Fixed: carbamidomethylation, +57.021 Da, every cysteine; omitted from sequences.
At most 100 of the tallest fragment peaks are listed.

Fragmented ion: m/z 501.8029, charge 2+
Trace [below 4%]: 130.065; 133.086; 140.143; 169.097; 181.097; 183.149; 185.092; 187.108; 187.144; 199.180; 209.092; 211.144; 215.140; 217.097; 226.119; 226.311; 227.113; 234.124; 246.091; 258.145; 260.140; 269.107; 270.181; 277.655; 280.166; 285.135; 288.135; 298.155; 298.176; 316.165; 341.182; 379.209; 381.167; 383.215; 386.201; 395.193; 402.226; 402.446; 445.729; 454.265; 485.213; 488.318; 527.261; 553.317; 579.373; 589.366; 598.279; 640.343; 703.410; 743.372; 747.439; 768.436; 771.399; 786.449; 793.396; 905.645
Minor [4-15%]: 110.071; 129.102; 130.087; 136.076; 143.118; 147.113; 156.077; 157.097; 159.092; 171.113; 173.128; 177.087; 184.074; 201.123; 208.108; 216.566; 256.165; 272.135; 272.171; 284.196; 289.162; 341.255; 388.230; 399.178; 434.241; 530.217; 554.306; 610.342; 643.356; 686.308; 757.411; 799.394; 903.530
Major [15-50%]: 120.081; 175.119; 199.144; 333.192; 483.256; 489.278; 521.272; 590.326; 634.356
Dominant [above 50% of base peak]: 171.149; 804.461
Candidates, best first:
#1 VVGLLSTWK (0.99)
Mods: none | Molecular formula: C48H79N11O12 | Theoretical neutral mass: 1001.5910 Da | Precursor error: +0.3 ppm | Intensity explained: 51% | Bonds covered: 8 of 8 | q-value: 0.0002 | Source protein: U3 small nucleolar RNA-associated protein 22 (A0A0F7SLN9) | Observed mass: 1001.591 Da | Residues the ladder does not order: none
Marked peaks: 147.113 -> y1; 333.192 -> y2; 434.241 -> y3; 521.272 -> y4; 634.356 -> y5; 747.439 -> y6; 804.461 -> y7; 903.530 -> y8; 199.144 -> b2; 256.165 -> b3; 129.102 -> y1-H2O; 130.087 -> y1-NH3; 316.165 -> y2-NH3; 786.449 -> y7-H2O; 171.149 -> a2; 143.118 -> int GL-CO; 157.097 -> int VG; 171.113 -> int GL; 173.128 -> int LS-CO; 201.123 -> int LS; 260.140 -> int TW-CO; 270.181 -> int VGL; 284.196 -> int GLL; 288.135 -> int TW; 159.092 -> W immonium

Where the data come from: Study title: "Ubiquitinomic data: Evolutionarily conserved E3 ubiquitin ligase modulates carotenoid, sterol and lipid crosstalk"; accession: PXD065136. Sample organism: Phaffia rhodozyma. Conditions of this sample: strain: CBS 6938; genotype: wild type; material: cells; time: 12 h culture; extract: K-ε-GG ubiquitin remnant peptide enrichment. Protease for the digest: trypsin. Instrument and fragmentation method: Q Exactive HF-X, HCD.